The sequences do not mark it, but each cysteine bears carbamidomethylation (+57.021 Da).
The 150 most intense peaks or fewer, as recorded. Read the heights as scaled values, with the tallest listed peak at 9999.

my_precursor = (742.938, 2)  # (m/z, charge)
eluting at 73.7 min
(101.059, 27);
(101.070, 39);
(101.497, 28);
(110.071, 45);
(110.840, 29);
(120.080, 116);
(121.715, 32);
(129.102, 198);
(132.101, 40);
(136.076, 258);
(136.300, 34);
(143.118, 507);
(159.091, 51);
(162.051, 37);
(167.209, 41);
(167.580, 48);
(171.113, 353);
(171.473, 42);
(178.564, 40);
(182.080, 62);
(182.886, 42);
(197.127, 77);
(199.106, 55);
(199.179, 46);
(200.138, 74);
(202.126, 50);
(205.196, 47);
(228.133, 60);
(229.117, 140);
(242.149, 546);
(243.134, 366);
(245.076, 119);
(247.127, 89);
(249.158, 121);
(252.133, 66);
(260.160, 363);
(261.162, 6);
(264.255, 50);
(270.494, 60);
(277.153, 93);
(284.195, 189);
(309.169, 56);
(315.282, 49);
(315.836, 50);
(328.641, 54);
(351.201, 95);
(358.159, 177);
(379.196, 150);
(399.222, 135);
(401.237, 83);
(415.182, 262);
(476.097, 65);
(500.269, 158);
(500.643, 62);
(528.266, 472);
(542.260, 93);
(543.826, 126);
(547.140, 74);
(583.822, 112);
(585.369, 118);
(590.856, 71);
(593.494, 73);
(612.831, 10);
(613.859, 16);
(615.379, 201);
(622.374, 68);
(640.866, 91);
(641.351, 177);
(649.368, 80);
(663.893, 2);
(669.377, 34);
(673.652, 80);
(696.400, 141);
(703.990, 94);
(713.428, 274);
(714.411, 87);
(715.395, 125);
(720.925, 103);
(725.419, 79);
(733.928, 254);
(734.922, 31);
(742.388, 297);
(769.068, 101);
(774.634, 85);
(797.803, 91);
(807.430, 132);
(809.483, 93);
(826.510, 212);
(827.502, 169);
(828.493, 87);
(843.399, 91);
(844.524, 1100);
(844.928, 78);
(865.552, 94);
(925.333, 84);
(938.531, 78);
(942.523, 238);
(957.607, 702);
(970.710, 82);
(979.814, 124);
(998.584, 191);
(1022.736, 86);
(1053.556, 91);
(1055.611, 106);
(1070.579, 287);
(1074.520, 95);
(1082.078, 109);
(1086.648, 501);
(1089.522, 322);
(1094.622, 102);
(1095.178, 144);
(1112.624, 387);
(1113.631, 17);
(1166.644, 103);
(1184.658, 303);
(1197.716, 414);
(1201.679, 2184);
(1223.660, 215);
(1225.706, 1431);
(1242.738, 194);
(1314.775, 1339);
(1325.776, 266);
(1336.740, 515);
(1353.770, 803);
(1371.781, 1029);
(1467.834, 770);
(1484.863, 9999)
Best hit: GLIDEITKKNIQL, 99%
Backbone bonds with an ion: 10 of 12 | Protein: N-myc-interactor (NMI, Q13287) | Protein positions: 28-40 | Precursor neutral mass: 1483.861 Da | Order not shown by the fragments: G1-L2, T7-K8
Fragment matches: {"101.070": "imm. Q", "132.101": "y1", "143.118": "a2", "171.113": "b2", "200.138": "internal NI-CO", "228.133": "internal NI", "229.117": "internal ID", "242.149": "y2-H2O", "243.134": "y2-NH3", "245.076": "internal DE", "260.160": "y2", "261.162": "y2 isotope", "284.195": "b3", "358.159": "internal IDE", "399.222": "b4", "500.269": "a5", "528.266": "b5", "543.826": "y9 2+", "615.379": "y5", "641.351": "b6", "649.368": "y11-NH3 2+", "733.928": "p-H2O 2+", "826.510": "y7-H2O", "827.502": "y7-NH3", "844.524": "y7", "957.607": "y8", "998.584": "b9", "1086.648": "y9", "1094.622": "b10-H2O", "1112.624": "b10", "1113.631": "b10 isotope", "1184.658": "y10-NH3", "1197.716": "a11", "1201.679": "y10", "1225.706": "b11", "1314.775": "y11", "1325.776": "a12", "1336.740": "b12-NH3", "1353.770": "b12", "1484.863": "p"}

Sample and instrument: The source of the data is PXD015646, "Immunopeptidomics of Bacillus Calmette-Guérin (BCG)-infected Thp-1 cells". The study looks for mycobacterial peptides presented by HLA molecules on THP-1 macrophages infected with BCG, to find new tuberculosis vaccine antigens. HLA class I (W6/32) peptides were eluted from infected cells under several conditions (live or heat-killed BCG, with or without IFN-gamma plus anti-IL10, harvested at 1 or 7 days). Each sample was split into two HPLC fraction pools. Conditions of this sample: organism: Homo sapiens infected with Mycobacterium bovis BCG; strain: THP-1; material: macrophage-like cells (PMA-differentiated); treatment: infection with BCG-GFP; extract: HLA class I-bound peptides (W6/32 immunoprecipitation); fraction: pooled odd HPLC fractions. Was there a digestion step? No, the peptides were measured without protease treatment. Spectra from Orbitrap Fusion Lumos.